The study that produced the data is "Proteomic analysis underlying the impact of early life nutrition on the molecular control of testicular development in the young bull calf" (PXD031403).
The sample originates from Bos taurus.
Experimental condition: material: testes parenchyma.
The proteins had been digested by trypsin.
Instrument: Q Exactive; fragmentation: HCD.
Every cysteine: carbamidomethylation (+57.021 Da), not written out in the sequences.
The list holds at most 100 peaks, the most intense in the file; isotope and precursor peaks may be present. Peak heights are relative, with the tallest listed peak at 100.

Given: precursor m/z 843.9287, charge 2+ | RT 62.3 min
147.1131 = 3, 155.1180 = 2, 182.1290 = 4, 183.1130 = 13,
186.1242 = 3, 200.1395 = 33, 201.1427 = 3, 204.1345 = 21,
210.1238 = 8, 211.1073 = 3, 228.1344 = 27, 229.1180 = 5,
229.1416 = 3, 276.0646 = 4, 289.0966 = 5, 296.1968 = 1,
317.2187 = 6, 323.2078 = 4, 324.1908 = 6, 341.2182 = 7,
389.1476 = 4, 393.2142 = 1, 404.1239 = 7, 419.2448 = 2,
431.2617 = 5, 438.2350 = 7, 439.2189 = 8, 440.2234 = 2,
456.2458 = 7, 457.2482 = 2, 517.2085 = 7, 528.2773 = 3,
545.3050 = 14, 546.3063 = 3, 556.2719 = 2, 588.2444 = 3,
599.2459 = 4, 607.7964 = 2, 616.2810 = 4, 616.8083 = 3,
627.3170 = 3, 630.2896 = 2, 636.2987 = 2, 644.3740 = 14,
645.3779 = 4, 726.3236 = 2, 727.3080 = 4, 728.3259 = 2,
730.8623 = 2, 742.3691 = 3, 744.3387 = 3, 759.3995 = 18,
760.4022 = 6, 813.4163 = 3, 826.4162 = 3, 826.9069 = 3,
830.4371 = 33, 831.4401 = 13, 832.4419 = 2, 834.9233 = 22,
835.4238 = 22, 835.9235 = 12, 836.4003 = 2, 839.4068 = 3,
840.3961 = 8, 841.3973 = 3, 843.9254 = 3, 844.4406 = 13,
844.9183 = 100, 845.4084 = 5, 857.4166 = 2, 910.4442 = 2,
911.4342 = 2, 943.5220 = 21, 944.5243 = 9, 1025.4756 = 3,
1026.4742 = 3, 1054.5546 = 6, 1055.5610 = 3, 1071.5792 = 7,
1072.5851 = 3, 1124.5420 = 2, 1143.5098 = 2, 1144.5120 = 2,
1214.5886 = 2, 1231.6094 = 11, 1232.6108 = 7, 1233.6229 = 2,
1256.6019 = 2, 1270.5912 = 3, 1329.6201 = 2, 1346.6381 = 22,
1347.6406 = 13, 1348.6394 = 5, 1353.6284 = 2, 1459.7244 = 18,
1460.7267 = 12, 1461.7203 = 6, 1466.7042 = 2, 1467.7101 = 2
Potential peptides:
1. QVIDCQLADVNNIGK, confident, 99%
Modifications: only the fixed ones
Elemental formula: C70H119N21O25S
Calculated mass: 1685.8407 Da
Error: +1.3 ppm
Cleavages seen: 13 of 14
Protein match: Cytosol aminopeptidase (LAP3, P00727)
Residues: 441-455
Neutral mass: 1685.843 Da
Identified fragments: y1 at 147.1131, y2 at 204.1345, y3 at 317.2187, y4 at 431.2617, y5 at 545.3050, y6 at 644.3740, y7 at 759.3995, y8 at 830.4371, y9 at 943.5220, y10 at 1071.5792, y11 at 1231.6094, y12 at 1346.6381, y13 at 1459.7244, b2 at 228.1344, b3 at 341.2182, b4 at 456.2458, b5 at 616.2810, b6 at 744.3387, b7 at 857.4166, b11 at 1256.6019, y2-H2O at 186.1242, y5-NH3 at 528.2773, y7-NH3 at 742.3691, y8-NH3 at 813.4163, y10-NH3 at 1054.5546, y11-NH3 at 1214.5886, y11-NH3++ at 607.7964, y12-NH3 at 1329.6201, b2-H2O at 210.1238, b2-NH3 at 211.1073, b3-H2O at 323.2078, b3-NH3 at 324.1908, b4-H2O at 438.2350, b4-NH3 at 439.2189, b5-NH3 at 599.2459, b6-H2O at 726.3236, b6-NH3 at 727.3080, b7-H2O at 839.4068, b7-NH3 at 840.3961, b8-H2O at 910.4442, b8-NH3 at 911.4342, b9-H2O at 1025.4756, b10-H2O at 1124.5420, b13-NH3 at 1466.7042, a2 at 200.1395, parent-H2O++ at 834.9233, parent++ at 843.9254, int(ID) at 229.1180, int(DC) at 276.0646, int(CQ) at 289.0966, int(IDC) at 389.1476, int(DCQ) at 404.1239, int(IDCQ) at 517.2085, a2 isotope at 201.1427, b4-NH3 isotope at 440.2234, b4 isotope at 457.2482, y5 isotope at 546.3063, y6 isotope at 645.3779, y7 isotope at 760.4022, y8 isotope at 831.4401, y8 2nd isotope at 832.4419, parent-H2O++ isotope at 835.4238, parent-H2O++ 2nd isotope at 835.9235, b7-NH3 isotope at 841.3973, y9 isotope at 944.5243, b9-H2O isotope at 1026.4742, y10-NH3 isotope at 1055.5610, y10 isotope at 1072.5851, y11 isotope at 1232.6108, y11 2nd isotope at 1233.6229, y12 isotope at 1347.6406, y12 2nd isotope at 1348.6394, y13 isotope at 1460.7267, y13 2nd isotope at 1461.7203, b13-NH3 isotope at 1467.7101